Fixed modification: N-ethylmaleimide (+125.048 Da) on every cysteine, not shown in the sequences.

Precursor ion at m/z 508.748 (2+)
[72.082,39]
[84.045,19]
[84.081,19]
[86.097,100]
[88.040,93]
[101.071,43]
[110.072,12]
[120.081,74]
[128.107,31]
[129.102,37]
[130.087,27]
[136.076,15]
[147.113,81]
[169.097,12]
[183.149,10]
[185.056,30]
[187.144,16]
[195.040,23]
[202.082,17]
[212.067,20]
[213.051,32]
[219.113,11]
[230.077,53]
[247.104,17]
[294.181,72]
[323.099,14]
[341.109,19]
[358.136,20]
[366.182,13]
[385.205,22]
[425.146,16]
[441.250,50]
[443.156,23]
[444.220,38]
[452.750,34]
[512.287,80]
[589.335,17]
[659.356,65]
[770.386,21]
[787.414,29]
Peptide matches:
#1 DNQFAFFK - 99%
Modifications: none; Chemical formula: C49H65N11O13; Calculated monoisotopic mass: 1015.4763 Da; Backbone bonds with an ion: 6 of 7; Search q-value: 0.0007; From protein: Prolyl 3-hydroxylase sudestada1 (sud1, Q9I7H9); Location: 240-247; Protein's organism: Drosophila melanogaster; Neutral mass: 1015.481 Da; Order not fixed by the main ion series: D1-N2
Marked peaks: 84.045 [Q-NH3 immonium] | 84.081 [K-NH3 immonium] | 88.040 [a1] | 101.071 [Q immonium] | 120.081 [F immonium] | 129.102 [y1-H2O] | 130.087 [y1-NH3] | 147.113 [y1] | 202.082 [a2] | 212.067 [b2-H2O] | 213.051 [b2-NH3] | 219.113 [int(FA)] | 230.077 [b2] | 294.181 [y2] | 341.109 [b3-NH3] | 358.136 [b3] | 366.182 [int(FAF)] | 441.250 [y3] | 512.287 [y4] | 659.356 [y5] | 770.386 [y6-NH3] | 787.414 [y6]

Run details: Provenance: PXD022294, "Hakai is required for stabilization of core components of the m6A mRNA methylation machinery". The biological source of the sample is Drosophila melanogaster. Conditions of this sample: strain: S2R+; material: cells; silac mix: Hakai knockdown (heavy) vs lacZ control knockdown (light), forward. The proteins underwent trypsin digestion. The spectra come from Q Exactive Plus, and fragmentation was by HCD.